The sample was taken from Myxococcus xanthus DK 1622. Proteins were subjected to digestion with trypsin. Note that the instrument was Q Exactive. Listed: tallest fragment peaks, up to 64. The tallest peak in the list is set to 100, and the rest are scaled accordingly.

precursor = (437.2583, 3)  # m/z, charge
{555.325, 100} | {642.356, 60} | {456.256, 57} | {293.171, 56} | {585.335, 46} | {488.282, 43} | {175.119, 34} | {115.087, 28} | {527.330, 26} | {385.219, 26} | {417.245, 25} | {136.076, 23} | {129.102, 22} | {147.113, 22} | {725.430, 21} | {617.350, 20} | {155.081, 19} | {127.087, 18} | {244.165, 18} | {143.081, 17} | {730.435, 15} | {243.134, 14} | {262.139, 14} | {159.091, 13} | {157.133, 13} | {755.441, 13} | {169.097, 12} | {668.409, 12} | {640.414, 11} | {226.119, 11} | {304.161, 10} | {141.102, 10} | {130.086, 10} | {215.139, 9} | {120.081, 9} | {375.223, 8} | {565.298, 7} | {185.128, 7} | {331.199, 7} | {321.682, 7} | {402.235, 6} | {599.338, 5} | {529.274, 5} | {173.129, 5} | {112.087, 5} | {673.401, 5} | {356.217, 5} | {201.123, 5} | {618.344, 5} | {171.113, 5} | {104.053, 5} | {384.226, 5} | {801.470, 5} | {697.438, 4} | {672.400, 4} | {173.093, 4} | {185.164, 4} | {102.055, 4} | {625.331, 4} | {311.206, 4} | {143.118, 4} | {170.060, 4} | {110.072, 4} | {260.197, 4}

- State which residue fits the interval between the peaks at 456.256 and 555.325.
  The step is 99.069; valine (V) has residue mass 99.068 and matches it.

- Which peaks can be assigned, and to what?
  {"102.06": "imm E", "112.09": "imm R-17", "127.09": "b2-17^2+", "141.10": "PA-28 internal", "143.12": "AV-28 internal", "155.08": "GP internal", "157.13": "AI-28 internal", "169.10": "PA internal", "171.11": "AV internal", "175.12": "y1", "185.13": "AI internal", "215.14": "IE-28 internal", "226.12": "GPA internal", "243.13": "IE internal", "293.17": "y5^2+", "304.16": "y2", "321.68": "y6^2+", "385.22": "b3", "417.25": "y3", "456.26": "b4", "488.28": "y4", "527.33": "a5", "555.33": "b5", "585.34": "y5", "625.33": "y6-17", "640.41": "a6", "642.36": "y6", "668.41": "b6", "697.44": "a7", "725.43": "b7", "755.44": "y7"}

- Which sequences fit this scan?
  RIDAVLGPAIER (99%)

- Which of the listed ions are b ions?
  b3, b4, b5, b6 and b7.

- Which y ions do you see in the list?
  y1, y2, y3, y4, y5, y6 and y7.

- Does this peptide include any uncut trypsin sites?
  1 missed: after R1.

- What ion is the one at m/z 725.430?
  m/z 725.430: b7, the first 7 residues (RIDAVLG), charge 1+.